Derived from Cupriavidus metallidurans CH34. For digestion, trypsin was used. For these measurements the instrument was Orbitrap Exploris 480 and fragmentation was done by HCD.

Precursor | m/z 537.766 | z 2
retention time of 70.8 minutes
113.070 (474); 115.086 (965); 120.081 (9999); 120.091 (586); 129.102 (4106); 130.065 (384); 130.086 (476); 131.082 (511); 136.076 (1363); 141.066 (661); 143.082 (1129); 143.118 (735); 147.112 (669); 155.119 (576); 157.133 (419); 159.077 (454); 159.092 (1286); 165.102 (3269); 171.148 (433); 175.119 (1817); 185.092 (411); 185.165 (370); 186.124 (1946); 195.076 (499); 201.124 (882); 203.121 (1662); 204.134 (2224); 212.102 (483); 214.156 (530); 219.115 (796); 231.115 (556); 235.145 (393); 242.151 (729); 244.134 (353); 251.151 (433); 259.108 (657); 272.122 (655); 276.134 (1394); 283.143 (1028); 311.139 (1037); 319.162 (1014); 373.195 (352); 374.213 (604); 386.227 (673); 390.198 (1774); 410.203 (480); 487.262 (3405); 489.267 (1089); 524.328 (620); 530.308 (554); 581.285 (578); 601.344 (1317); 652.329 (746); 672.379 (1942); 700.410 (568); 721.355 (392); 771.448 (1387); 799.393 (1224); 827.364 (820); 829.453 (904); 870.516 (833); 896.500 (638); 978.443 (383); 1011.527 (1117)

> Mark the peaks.
Imm-F (120.08) | y1-H2O (129.10) | y2 (204.13) | y2-H2O (186.12) | y4 (390.20) | b2 (276.13) | Imm-Y (136.08) | y7 (799.39) | y5 (489.27) | y3 (319.16) | y6 (652.33) | y1 (147.11) | b2-NH3 (259.11) | y1-NH3 (130.09)

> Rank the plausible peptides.
FQFYVADGK
P(correct): 0.99

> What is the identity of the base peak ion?
m/z 120.081 = Imm-F; the immonium ion of phenylalanine.

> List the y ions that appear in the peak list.
y1, y2, y3, y4, y5, y6 and y7.

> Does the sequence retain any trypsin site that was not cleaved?
Missed cleavages: none.